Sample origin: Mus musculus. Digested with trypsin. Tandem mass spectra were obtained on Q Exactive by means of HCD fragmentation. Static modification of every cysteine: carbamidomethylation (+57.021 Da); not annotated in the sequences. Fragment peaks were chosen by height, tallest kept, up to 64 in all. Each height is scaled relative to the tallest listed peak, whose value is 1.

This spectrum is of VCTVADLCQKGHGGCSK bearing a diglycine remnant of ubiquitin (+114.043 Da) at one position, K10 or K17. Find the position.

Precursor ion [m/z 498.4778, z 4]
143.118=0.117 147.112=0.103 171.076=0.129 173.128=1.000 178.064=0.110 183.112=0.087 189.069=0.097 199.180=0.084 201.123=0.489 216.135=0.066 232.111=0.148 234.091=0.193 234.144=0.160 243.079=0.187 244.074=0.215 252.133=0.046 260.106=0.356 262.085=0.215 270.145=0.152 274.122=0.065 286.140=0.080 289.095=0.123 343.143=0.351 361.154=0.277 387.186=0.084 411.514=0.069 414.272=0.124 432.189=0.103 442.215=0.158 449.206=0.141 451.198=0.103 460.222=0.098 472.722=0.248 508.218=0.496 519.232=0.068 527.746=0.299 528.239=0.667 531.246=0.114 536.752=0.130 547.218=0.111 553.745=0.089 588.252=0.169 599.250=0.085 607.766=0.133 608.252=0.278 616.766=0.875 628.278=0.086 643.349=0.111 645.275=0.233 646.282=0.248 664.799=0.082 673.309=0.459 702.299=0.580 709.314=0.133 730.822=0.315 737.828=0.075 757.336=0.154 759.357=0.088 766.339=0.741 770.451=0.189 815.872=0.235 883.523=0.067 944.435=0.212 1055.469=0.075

Site = K10; peptide = VCTVADLCQK[GG]GHGGCSK. K10 fits y2 at 234.144, y6 at 645.275 and y7 at 702.299; the alternative, K17, fails to.

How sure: confident
Peak identities: 173.128 is int TV-CO; 616.766 is y10++; 766.339 is y13++; 528.239 is y9-NH3++; 702.299 is y7; 508.218 is y5; 201.123 is int TV; 673.309 is y11++; 260.106 is b2; 343.143 is b3-H2O; 730.822 is y12++; 527.746 is y9-H2O++; 608.252 is y10-NH3++; 361.154 is b3; 472.722 is y8++; 646.282 is b6; 815.872 is y14++; 645.275 is y6; 244.074 is int CT-H2O; 262.085 is int CT; 944.435 is y8; 234.091 is int CT-CO; 588.252 is int CQK[GG]G; 234.144 is y2; 442.215 is b4-H2O; 757.336 is y13-H2O++; 232.111 is a2; 449.206 is y11+++; 607.766 is y10-H2O++; 536.752 is y9++; 289.095 is int CQ; 432.189 is int CTVA; 451.198 is y4; 147.112 is y1; 460.222 is b4; 183.112 is int TV-H2O; 628.278 is b6-H2O; 387.186 is int TVAD; 286.140 is int VAD; 1055.469 is y9-NH3; 411.514 is y10+++; 216.135 is y2-H2O; 274.122 is int LC